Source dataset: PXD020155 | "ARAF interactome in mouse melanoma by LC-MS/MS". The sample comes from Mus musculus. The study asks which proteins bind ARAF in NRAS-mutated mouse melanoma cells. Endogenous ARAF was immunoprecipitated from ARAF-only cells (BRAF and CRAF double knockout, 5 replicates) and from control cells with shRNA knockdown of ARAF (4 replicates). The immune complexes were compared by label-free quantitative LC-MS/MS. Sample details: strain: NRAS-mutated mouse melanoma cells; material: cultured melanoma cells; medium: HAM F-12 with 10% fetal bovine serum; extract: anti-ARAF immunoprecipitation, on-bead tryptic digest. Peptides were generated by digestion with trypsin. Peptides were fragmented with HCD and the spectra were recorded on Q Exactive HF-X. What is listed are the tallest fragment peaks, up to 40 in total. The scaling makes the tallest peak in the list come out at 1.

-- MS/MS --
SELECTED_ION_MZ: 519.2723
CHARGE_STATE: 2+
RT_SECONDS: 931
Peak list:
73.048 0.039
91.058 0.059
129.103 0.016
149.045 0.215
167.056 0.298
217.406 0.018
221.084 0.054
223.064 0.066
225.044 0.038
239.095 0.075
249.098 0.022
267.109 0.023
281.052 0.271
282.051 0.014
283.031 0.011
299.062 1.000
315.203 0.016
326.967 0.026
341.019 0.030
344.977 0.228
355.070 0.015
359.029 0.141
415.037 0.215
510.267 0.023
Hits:
  EHQEAKPAK (90%)
Modifications: none
Molecular formula: C44H72N14O15
Precursor mass error: -0.1 ppm
Protein: E3 ubiquitin-protein ligase RBBP6 (Rbbp6, P97868)
Order taken from the database: E1-H2, Q3-K6, P7-K9
Annotation:
129.103 y1-H2O
249.098 b2-H2O
267.109 b2
315.203 y3
510.267 prec-H2O^2+